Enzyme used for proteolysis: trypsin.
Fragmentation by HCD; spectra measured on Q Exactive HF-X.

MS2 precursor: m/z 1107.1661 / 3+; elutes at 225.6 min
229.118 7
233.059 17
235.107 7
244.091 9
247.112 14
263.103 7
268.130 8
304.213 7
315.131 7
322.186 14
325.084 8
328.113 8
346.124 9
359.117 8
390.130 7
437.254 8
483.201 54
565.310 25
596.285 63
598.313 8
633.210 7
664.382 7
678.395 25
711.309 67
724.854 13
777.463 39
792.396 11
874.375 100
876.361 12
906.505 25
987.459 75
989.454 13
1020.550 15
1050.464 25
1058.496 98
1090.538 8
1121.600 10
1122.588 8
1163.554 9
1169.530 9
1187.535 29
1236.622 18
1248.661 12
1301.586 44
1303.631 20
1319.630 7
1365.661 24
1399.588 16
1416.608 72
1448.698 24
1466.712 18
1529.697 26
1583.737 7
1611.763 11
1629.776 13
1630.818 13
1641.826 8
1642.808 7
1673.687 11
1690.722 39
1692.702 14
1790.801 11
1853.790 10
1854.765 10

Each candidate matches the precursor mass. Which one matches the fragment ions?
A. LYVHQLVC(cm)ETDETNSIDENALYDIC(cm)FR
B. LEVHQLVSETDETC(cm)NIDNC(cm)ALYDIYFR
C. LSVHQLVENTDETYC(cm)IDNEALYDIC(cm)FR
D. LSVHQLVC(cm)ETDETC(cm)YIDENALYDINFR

LSVHQLVENTDETYC(cm)IDNEALYDIC(cm)FR, listed as C. A count of matched b and y ions gives 11 for A, 2 for B, 25 for C and 5 for D.

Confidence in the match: 99%
Explained peaks: y2 (322.186); y3 (483.201); y4 (596.285); y5 (711.309); y6 (874.375); y7 (987.459); y8 (1058.496); y9 (1187.535); y10 (1301.586); y11 (1416.608); y12 (1529.697); y13 (1690.722); y14 (1853.790); b4 (437.254); b5 (565.310); b6 (678.395); b7 (777.463); b8 (906.505); b9 (1020.550); b10 (1121.600); b11 (1236.622); b12 (1365.661); b13 (1466.712); b14 (1629.776); b15 (1790.801); y9-H2O (1169.530); y11-NH3 (1399.588); y13-NH3 (1673.687); b13-H2O (1448.698); b13-H2O^2 (724.854); b14-H2O (1611.763); int(VE) (229.118); int(EN) (244.091); int(NEA) (315.131); int(YC(cm)) (325.084); int(TDE-H2O) (328.113); int(TDE) (346.124); int(DNE) (359.117); int(C(cm)ID) (390.130)